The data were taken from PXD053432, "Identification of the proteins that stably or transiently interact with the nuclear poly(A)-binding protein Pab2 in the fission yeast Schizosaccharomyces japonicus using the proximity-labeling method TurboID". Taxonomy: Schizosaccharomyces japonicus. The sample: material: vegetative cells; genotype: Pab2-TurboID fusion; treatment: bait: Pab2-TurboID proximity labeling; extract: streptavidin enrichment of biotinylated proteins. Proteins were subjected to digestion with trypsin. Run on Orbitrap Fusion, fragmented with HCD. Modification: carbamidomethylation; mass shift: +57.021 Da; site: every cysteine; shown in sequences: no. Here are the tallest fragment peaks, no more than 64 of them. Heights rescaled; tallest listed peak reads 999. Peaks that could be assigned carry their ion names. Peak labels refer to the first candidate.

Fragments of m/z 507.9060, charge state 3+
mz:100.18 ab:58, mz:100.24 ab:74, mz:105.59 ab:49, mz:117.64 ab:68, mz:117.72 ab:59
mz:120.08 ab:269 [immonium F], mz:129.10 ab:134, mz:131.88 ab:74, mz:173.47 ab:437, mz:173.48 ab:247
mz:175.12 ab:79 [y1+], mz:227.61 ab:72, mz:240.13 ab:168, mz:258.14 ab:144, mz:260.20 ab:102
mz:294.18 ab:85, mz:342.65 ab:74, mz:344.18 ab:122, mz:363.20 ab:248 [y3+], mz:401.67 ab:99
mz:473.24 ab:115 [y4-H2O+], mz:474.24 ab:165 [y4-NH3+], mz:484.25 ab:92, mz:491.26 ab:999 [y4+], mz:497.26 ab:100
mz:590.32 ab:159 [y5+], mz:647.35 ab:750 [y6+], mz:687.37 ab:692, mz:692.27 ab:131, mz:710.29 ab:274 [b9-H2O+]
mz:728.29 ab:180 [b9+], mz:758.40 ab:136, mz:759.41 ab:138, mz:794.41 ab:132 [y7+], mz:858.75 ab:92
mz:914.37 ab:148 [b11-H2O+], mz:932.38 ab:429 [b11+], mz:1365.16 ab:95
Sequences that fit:
  SGGGHSASSFGVQTSR (prob. 0.90)
PTMs: none
Elemental formula: C61H96N22O24
Mass error: -0.4 ppm